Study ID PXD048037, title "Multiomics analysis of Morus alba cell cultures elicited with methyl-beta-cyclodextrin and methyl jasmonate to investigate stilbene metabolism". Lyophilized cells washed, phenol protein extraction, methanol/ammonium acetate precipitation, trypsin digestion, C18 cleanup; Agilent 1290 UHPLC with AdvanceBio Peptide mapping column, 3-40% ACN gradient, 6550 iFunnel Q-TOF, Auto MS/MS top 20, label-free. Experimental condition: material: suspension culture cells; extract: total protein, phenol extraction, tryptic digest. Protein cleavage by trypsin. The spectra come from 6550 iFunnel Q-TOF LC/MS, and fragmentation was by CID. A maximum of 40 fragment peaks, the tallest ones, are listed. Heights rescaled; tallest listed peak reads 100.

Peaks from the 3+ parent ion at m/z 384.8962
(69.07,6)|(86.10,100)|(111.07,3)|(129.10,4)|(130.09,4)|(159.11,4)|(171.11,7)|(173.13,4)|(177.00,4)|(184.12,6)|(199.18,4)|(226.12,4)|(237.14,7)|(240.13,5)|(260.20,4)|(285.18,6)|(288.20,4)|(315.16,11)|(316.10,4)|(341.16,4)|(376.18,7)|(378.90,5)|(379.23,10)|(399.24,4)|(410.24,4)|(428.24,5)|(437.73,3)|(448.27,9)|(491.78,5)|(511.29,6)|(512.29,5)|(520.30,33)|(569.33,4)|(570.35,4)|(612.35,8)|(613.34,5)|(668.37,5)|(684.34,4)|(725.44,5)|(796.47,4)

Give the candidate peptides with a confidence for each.
IGSVALTNHLK (firm, 99%)

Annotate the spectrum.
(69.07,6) [?]|(86.10,100) [L/I immonium]|(111.07,3) [?]|(129.10,4) [y1-H2O]|(130.09,4) [y1-NH3]|(159.11,4) [?]|(171.11,7) [b2]|(173.13,4) [?]|(177.00,4) [?]|(184.12,6) [?]|(199.18,4) [?]|(226.12,4) [?]|(237.14,7) [?]|(240.13,5) [b3-H2O]|(260.20,4) [y2]|(285.18,6) [?]|(288.20,4) [?]|(315.16,11) [internal GSVA]|(316.10,4) [?]|(341.16,4) [?]|(376.18,7) [?]|(378.90,5) [p-H2O+++]|(379.23,10) [p-NH3+++]|(399.24,4) [?]|(410.24,4) [b5-H2O]|(428.24,5) [b5]|(437.73,3) [?]|(448.27,9) [y8++]|(491.78,5) [y9++]|(511.29,6) [y4]|(512.29,5) [?]|(520.30,33) [y10++]|(569.33,4) [?]|(570.35,4) [?]|(612.35,8) [y5]|(613.34,5) [?]|(668.37,5) [?]|(684.34,4) [?]|(725.44,5) [y6]|(796.47,4) [y7]

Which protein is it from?
D-cysteine desulfhydrase (L484_019346, W9QZC4, Morus notabilis), residues 161 to 171; number of other genes with the same peptide: 1.

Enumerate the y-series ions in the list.
y2, y4, y5, y6, y7, y8, y9 and y10.

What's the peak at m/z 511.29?
m/z 511.29 is assigned as y4, that is, the last 4 residues (NHLK), charge 1+.